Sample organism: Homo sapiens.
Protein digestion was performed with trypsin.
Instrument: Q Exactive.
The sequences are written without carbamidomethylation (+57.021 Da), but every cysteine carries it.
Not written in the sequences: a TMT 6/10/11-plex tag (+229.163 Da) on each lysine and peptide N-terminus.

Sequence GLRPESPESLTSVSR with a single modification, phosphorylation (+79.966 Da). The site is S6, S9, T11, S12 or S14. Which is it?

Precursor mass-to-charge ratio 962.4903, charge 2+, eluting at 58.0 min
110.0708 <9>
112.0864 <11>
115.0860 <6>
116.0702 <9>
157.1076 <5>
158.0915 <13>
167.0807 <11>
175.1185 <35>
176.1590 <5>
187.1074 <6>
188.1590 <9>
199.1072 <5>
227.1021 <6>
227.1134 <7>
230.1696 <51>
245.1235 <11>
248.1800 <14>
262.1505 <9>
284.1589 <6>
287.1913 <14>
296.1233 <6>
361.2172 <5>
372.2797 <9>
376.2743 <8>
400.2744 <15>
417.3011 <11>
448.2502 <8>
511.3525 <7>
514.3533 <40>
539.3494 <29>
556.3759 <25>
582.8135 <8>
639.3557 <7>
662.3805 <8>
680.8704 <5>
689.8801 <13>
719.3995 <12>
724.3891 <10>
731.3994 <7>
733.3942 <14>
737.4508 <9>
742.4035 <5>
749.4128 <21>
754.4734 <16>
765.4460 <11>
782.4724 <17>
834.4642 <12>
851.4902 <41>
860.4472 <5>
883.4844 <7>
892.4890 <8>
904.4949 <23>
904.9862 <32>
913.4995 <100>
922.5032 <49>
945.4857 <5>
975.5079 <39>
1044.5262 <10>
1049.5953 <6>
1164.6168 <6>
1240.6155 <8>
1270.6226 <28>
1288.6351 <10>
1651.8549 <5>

The modification is placed on S6, which gives GLRPES(+79.97)PESLTSVSR. What is seen for y7 at 749.4128 and y9 at 975.5079 fits S6 and does not fit S9. ion(s): y6 at 662.3805, y7 at 749.4128 and y9 at 975.5079 | fits: S6 | does not fit: T11. With the modification on S6 there is a fit to y6 at 662.3805, y7 at 749.4128 and y9 at 975.5079; with it on S12 there is not.

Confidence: 99%
Ion assignments:
ion	m/z
y1 +R	175.1185
y2 +S	262.1505
y3 +V	361.2172
y4 +S	448.2502
y6 +LT	662.3805
y7 +S	749.4128
y9 +PE	975.5079
b1 +G	287.1913
b2 +L	400.2744
b3 +R	556.3759
b5 +PE	782.4724
y1-H2O	157.1076
y1-NH3	158.0915
y2-NH3	245.1235
y7-H2O	731.3994
y8-H2O	860.4472
y10-H3PO4	1044.5262
y12-H3PO4	1270.6226
b3-NH3	539.3494
b5-NH3	765.4460
b6-H3PO4	851.4902
b9-H3PO4	1164.6168
b9-H3PO4 2+	582.8135
b10-H3PO4 2+	639.3557
b11-H3PO4 2+	689.8801
b12-H3PO4 2+	733.3942
a2	372.2797
a5	754.4734
precursor-H3PO4 2+	913.4995
int. SV	187.1074
int. PE-CO	199.1072
int. PE	227.1021
imm. R-NH3	112.0864
whole tag	230.1696